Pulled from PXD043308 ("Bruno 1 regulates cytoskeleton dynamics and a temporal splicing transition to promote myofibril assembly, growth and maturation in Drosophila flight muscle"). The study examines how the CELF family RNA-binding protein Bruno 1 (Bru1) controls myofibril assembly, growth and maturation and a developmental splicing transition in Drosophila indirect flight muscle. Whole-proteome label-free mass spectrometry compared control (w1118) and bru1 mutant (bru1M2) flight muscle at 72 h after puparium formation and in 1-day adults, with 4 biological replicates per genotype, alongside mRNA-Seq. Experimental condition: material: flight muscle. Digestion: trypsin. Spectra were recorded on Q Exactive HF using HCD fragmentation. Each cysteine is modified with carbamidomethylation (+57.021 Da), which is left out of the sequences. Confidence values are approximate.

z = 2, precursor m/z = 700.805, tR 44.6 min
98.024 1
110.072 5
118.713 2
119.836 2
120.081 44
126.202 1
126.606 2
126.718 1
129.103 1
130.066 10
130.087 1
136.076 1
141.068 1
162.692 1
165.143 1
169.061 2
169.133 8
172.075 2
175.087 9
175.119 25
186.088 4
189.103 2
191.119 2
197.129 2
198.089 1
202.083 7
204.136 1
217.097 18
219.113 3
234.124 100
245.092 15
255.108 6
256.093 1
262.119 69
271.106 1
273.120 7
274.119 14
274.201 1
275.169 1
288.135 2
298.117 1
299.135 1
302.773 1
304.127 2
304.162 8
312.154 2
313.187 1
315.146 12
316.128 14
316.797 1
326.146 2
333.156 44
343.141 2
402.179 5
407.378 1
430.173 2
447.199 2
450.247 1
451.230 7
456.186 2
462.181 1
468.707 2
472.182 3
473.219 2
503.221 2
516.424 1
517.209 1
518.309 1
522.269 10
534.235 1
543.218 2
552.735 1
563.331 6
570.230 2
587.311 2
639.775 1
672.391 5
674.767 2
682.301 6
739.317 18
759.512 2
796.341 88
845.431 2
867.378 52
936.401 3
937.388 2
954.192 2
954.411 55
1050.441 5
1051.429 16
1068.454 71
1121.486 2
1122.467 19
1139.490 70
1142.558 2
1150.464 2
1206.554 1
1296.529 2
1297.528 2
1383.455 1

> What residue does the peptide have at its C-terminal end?
Arginine [R].

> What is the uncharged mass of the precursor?
It comes to 1399.595 Da, via (m/z − 1.00728) × 2.

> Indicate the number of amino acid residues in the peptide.
Residue count: 13.

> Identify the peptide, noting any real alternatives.
NFANSAGGCAFER (0.99)

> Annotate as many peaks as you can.
175.119 → y1+
304.162 → y2+
451.230 → y3+
522.269 → y4+
682.301 → y5+
739.317 → y6+
796.341 → y7+
867.378 → y8+
954.411 → y9+
1068.454 → y10+
1139.490 → y11+
262.119 → b2+
333.156 → b3+
447.199 → b4+
534.235 → b5+
936.401 → y9-H2O+
937.388 → y9-NH3+
468.707 → y9-H2O++
1050.441 → y10-H2O+
1051.429 → y10-NH3+
1121.486 → y11-H2O+
1122.467 → y11-NH3+
245.092 → b2-NH3+
315.146 → b3-H2O+
316.128 → b3-NH3+
430.173 → b4-NH3+
517.209 → b5-NH3+
234.124 → a2+
186.088 → internal AN
191.119 → internal FA-CO
202.083 → internal NS
219.113 → internal FA
255.108 → internal ANS-H2O
273.120 → internal ANS
120.081 → immonium F